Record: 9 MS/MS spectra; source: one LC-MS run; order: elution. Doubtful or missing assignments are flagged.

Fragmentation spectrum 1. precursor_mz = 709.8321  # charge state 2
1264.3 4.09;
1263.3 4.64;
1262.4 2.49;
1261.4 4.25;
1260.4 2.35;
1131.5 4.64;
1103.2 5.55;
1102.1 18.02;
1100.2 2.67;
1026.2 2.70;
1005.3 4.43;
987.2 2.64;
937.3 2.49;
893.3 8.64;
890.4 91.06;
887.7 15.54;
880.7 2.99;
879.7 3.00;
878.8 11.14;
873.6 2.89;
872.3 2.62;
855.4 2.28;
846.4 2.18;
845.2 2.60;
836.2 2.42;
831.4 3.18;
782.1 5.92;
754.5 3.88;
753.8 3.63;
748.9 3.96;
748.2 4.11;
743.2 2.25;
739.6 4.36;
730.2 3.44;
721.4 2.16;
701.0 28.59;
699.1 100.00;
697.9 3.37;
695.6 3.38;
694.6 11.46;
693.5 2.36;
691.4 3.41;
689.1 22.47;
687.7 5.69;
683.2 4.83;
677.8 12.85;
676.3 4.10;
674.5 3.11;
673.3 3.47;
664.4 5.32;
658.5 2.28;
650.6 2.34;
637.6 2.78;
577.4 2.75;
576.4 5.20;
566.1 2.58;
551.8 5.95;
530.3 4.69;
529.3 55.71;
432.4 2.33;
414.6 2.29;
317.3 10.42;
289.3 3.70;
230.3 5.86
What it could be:
1. (+229.16)-SPN(+0.98)FC(+57.02)TYSGR, probability 0.99
PTMs: a TMT 6/10/11-plex tag on the N-terminus, deamidation on N3 and carbamidomethylation on C5
Calculated monoisotopic mass: 1417.6499 Da
Precursor error: -0.2 ppm
Explained intensity: 41%
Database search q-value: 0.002
Order taken from the database: C5-T6, Y7-R10
Explained peaks:
289.3  a1
317.3  b1
529.3  b3
530.3  b3+i
676.3  b4
701.0  prec-H2O²⁺
743.2  y6
872.3  y7-H2O
890.4  y7
937.3  b6
1005.3  y8
1102.1  y9
1103.2  y9+i

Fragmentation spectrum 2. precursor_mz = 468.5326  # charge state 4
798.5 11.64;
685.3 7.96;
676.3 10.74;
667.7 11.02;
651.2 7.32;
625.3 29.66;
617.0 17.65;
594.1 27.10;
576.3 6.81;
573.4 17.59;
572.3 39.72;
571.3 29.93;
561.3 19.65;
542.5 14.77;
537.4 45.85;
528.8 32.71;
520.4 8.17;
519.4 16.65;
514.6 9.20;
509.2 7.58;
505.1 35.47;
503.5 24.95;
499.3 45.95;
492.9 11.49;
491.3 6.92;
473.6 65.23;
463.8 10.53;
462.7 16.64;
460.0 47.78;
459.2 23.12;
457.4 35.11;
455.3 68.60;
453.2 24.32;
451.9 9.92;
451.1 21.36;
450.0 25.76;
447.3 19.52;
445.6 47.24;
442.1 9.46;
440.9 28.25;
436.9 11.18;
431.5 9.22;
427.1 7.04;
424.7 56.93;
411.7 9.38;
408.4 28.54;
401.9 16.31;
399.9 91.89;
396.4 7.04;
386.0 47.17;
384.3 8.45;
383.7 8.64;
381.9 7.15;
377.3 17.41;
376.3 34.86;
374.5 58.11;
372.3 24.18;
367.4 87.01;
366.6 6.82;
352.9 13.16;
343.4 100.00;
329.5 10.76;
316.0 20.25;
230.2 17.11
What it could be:
1. (+229.16)-GHFNIQPN(+0.98)K(+229.16)K(+229.16), probability 0.95
PTMs: a TMT 6/10/11-plex tag on the N-terminus, deamidation on N8, a TMT 6/10/11-plex tag on K9 and a TMT 6/10/11-plex tag on K10
Calculated monoisotopic mass: 1870.1034 Da
Precursor error: -1.1 ppm
Explained intensity: 30%
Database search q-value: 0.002
Order taken from the database: G1-F3, Q6-N8
Explained peaks:
343.4  b4²⁺
367.4  y2²⁺
376.3  y1
399.9  b5²⁺
499.3  b9³⁺
537.4  y5²⁺
571.3  b3
594.1  y6²⁺
651.2  y7²⁺
685.3  b4
798.5  b5

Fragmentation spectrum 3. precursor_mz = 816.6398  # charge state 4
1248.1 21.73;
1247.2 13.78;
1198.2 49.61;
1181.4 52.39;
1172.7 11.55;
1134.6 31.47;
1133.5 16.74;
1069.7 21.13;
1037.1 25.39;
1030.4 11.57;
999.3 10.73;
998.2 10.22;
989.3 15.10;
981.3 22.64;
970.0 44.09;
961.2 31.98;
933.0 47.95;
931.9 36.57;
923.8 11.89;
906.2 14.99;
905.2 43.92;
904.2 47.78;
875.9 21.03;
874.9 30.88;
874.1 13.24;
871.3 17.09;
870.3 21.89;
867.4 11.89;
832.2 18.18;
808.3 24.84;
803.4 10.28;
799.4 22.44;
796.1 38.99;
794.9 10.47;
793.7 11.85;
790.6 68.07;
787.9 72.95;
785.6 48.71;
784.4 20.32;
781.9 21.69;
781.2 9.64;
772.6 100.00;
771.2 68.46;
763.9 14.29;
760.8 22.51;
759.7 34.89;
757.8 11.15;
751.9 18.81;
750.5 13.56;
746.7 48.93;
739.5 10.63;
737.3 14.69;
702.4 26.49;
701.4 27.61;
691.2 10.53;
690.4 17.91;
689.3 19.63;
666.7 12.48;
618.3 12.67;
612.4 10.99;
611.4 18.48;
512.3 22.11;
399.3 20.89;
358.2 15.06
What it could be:
1. (+229.16)-QPYATNPC(+57.02)K(+229.16)DNN(+0.98)GGC(+57.02)EQVC(+57.02)VLSHR, probability 0.60
2. (+229.16)-QPYATN(+0.98)PC(+57.02)K(+229.16)DNNGGC(+57.02)EQVC(+57.02)VLSHR, probability 0.20
3. (+229.16)-QPYATNPC(+57.02)K(+229.16)DN(+0.98)NGGC(+57.02)EQVC(+57.02)VLSHR, probability 0.20
Explained peaks under the best match:
358.2  b1
399.3  y3
512.3  y4
611.4  y5
618.3  b3
689.3  b4
701.4  y12²⁺
759.7  b9²⁺
771.2  y6
870.3  y7
874.9  b11²⁺
904.2  b6
931.9  b12²⁺
981.3  y8-NH3
989.3  b14²⁺
998.2  y8
1133.5  b16²⁺ or a8
1247.2  b18²⁺

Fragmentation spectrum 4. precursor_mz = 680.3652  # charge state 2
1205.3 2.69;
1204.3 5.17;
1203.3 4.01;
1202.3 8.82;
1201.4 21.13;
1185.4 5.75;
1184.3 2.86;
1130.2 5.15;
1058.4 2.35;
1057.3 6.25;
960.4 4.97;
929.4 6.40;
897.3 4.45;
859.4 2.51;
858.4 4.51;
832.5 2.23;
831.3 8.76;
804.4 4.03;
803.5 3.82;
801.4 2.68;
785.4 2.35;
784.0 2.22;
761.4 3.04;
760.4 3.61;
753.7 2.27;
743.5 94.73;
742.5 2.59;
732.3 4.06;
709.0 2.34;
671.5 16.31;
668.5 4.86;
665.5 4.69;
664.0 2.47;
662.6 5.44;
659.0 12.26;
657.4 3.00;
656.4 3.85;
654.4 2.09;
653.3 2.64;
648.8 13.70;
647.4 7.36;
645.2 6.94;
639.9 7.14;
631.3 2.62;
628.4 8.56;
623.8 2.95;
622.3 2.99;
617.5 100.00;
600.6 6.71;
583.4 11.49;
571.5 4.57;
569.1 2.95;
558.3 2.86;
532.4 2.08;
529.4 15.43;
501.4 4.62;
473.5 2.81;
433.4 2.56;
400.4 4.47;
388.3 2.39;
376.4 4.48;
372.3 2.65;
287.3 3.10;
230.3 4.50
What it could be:
1. (+229.16)-GLEVDWQQR, probability 0.99
PTMs: a TMT 6/10/11-plex tag on the N-terminus
Calculated monoisotopic mass: 1358.7146 Da
Precursor error: +1.0 ppm
Explained intensity: 53%
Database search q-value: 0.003
Order taken from the database: Q7-R9
Explained peaks:
287.3  b1
372.3  a2
400.4  b2
501.4  a3
529.4  b3
617.5  y4
628.4  b4
671.5  prec-H2O²⁺
732.3  y5
743.5  b5
831.3  y6
929.4  b6
960.4  y7

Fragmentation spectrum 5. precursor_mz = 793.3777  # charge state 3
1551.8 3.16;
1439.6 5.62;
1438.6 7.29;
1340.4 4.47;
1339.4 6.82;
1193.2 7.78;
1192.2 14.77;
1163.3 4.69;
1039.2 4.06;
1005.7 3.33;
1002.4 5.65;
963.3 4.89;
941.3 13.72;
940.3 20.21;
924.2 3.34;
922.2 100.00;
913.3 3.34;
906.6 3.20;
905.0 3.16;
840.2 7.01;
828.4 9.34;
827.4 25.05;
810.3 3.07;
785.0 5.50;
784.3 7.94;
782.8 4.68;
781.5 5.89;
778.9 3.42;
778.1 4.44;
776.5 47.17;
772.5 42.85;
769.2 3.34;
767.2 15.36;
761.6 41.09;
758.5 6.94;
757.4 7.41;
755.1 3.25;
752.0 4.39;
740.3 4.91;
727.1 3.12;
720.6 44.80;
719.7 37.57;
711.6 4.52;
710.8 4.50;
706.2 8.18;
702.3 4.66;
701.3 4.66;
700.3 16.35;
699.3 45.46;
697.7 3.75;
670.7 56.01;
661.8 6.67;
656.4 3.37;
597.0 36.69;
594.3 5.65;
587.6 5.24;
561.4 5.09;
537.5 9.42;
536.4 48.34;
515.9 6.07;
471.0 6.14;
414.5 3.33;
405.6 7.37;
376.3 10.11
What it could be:
1. (+229.16)-QNN(+0.98)DSDC(+57.02)GAFVLQYC(+57.02)K(+229.16), probability 0.50
2. (+229.16)-QN(+0.98)NDSDC(+57.02)GAFVLQYC(+57.02)K(+229.16), probability 0.40
Explained peaks under the best match:
376.3  y1
536.4  y2
537.5  y2+i
597.0  b9²⁺
670.7  b10²⁺
699.3  y3
700.3  y3+i
702.3  b4
710.8  b11-H2O²⁺
719.7  b11²⁺
767.2  b12-H2O²⁺
776.5  b12²⁺
827.4  y4
828.4  y4+i
922.2  b14²⁺
940.3  y5
941.3  y5+i
1192.2  b9
1193.2  b9+i
1339.4  b10
1340.4  b10+i
1438.6  b11
1439.6  b11+i
1551.8  b12

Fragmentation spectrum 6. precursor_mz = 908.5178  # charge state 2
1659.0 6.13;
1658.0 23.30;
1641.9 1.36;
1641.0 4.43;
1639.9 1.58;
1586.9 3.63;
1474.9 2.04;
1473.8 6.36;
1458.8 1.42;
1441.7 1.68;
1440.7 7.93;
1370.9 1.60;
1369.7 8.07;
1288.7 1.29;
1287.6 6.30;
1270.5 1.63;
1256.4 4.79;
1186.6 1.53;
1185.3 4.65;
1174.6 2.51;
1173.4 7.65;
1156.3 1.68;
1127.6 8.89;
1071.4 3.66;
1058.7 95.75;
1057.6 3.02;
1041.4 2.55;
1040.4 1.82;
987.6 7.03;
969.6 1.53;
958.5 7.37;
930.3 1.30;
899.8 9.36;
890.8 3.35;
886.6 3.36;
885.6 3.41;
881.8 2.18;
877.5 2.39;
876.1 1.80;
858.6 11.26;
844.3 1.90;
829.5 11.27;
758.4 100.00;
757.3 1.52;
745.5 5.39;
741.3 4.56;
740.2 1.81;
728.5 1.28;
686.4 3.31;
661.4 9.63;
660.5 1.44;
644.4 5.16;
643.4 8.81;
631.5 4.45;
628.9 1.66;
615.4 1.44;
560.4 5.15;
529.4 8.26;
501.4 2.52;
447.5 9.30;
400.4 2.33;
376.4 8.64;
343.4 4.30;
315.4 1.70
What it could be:
1. (+229.16)-LGENN(+0.98)AELNALAK(+229.16), probability 0.99
PTMs: a TMT 6/10/11-plex tag on the N-terminus, deamidation on N5 and a TMT 6/10/11-plex tag on K13
Calculated monoisotopic mass: 1815.0144 Da
Precursor error: +3.7 ppm
Explained intensity: 72%
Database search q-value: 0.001
Order taken from the database: none
Explained peaks:
343.4  b1
376.4  y1
400.4  b2
447.5  y2
501.4  a3
529.4  b3
560.4  y3
631.5  y4
643.4  b4
741.3  b5-NH3
745.5  y5
758.4  b5
829.5  b6
858.6  y6
899.8  prec-H2O²⁺
958.5  b7
987.6  y7
1058.7  y8
1071.4  b8
1287.6  y10
1288.7  y10+i
1369.7  b11
1440.7  b12
1441.7  b12+i
1473.8  y12
1474.9  y12+i

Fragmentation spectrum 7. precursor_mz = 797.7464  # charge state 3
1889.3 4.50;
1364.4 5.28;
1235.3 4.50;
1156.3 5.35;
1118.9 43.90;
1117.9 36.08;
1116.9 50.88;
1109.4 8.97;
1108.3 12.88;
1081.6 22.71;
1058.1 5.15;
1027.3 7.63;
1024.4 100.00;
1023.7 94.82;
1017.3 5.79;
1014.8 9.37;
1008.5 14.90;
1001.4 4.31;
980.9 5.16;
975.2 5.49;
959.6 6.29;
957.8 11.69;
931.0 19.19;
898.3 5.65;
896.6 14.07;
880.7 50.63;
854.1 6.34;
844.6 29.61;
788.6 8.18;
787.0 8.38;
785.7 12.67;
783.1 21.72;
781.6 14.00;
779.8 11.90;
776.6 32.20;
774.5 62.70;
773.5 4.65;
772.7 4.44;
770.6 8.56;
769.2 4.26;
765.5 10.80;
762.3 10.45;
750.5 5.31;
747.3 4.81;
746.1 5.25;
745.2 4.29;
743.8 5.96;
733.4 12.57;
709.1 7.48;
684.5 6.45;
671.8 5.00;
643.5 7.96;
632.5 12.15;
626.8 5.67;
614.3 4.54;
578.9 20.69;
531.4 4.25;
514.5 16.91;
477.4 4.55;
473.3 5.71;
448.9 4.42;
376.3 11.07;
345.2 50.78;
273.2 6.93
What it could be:
1. (+229.16)-N(+0.98)SVTPDMMEEMYK(+229.16)K(+229.16), probability 0.98
PTMs: a TMT 6/10/11-plex tag on the N-terminus, deamidation on N1, a TMT 6/10/11-plex tag on K13 and a TMT 6/10/11-plex tag on K14
Calculated monoisotopic mass: 2390.2140 Da
Precursor error: +1.4 ppm
Explained intensity: 46%
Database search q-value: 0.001
Order taken from the database: P5-D6, E10-M11
Explained peaks:
345.2  b1
376.3  y1
448.9  y3²⁺
473.3  y7³⁺
514.5  y4²⁺ or b3-NH3
531.4  b3
578.9  y5²⁺
614.3  b4-H2O
632.5  b4
643.5  y6²⁺
709.1  y7²⁺
733.4  y2
765.5  y8-H2O²⁺
774.5  y8²⁺
844.6  b6
880.7  y10²⁺
896.6  y3
931.0  y11²⁺
980.9  y12²⁺
1008.5  b13²⁺
1024.4  y13²⁺

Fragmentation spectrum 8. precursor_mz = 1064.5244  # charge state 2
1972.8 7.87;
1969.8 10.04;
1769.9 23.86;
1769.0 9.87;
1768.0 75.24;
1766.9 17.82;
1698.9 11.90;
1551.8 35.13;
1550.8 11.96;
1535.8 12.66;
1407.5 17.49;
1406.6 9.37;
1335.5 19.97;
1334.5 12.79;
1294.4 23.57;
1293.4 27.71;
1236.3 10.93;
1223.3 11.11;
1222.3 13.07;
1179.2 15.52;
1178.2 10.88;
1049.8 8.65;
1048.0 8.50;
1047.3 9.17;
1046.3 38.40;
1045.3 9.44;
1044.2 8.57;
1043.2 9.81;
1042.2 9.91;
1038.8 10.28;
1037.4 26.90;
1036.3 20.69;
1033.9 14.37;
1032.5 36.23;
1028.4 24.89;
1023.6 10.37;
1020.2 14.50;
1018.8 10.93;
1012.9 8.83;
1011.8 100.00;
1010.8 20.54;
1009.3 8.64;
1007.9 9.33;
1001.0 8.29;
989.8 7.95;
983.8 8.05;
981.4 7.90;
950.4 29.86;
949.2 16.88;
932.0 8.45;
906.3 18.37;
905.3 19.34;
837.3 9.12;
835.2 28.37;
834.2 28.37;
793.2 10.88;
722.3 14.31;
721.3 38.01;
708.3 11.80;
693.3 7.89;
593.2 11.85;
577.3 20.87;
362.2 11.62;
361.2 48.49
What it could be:
1. (+229.16)-EAYQIAC(+57.02)LGVTDTDWR at M+1, probability 0.95
PTMs: a TMT 6/10/11-plex tag on the N-terminus and carbamidomethylation on C7
Calculated monoisotopic mass: 2126.0305 Da
Explained intensity: 33%
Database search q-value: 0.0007
Order taken from the database: E1-Y3, C7-L8, G9-V10, T11-D12, T13-D14, W15-R16
Explained peaks:
361.2  y2
362.2  y2+i
577.3  y4
593.2  b3
693.3  a4
721.3  b4
722.3  b4+i
793.2  y6
834.2  b5
905.3  b6
949.2  y8
1037.4  a7
1045.3  y9-NH3
1222.3  y10
1223.3  y10+i
1293.4  y11
1294.4  y11+i
1334.5  b10
1406.6  y12
1550.8  b12
1766.9  b14

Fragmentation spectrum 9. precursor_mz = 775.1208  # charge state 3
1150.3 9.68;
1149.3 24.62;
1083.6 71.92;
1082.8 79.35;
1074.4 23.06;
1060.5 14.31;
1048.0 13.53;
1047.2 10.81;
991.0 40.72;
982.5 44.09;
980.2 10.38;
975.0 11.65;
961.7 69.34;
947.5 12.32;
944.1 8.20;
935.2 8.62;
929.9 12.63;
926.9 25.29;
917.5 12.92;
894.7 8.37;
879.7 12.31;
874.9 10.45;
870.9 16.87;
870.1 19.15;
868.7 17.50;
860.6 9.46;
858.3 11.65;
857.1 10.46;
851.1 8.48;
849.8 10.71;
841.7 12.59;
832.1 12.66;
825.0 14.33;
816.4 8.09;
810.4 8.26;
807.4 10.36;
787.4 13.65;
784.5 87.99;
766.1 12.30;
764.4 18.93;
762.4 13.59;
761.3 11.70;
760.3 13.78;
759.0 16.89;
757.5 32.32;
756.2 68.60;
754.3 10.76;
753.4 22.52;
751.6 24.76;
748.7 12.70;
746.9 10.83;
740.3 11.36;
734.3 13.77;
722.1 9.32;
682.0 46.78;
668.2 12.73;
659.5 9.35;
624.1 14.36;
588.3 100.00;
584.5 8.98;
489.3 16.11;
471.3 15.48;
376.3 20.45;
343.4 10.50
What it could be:
1. (+229.16)-IQIGN(+0.98)TYEGRPIYVLK(+229.16), probability 0.98
PTMs: a TMT 6/10/11-plex tag on the N-terminus, deamidation on N5 and a TMT 6/10/11-plex tag on K16
Calculated monoisotopic mass: 2322.3353 Da
Precursor error: +2.3 ppm
Explained intensity: 40%
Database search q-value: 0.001
Order taken from the database: G4-N5, T6-R10, P11-I12
Explained peaks:
343.4  b1
376.3  y1
471.3  b2
489.3  y2
584.5  b3
588.3  y3
682.0  b10²⁺
751.6  y4
756.2  b5
784.5  y11²⁺
868.7  b13²⁺
870.9  y13²⁺
961.7  y6
991.0  y15²⁺

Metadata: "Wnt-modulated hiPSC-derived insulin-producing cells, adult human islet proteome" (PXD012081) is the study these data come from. In terms of species, the sample is from Homo sapiens. The sample: run type: fraction series; material: hiPSC-derived pancreatic endocrine cells and adult pancreatic islets (mixed in TMT pool); extract: basic pH reversed-phase peptide fraction. The proteins underwent trypsin digestion. For these measurements the instrument was Orbitrap Fusion and fragmentation was done by CID. Fragments were measured at unit resolution, so match them within 0.5 m/z.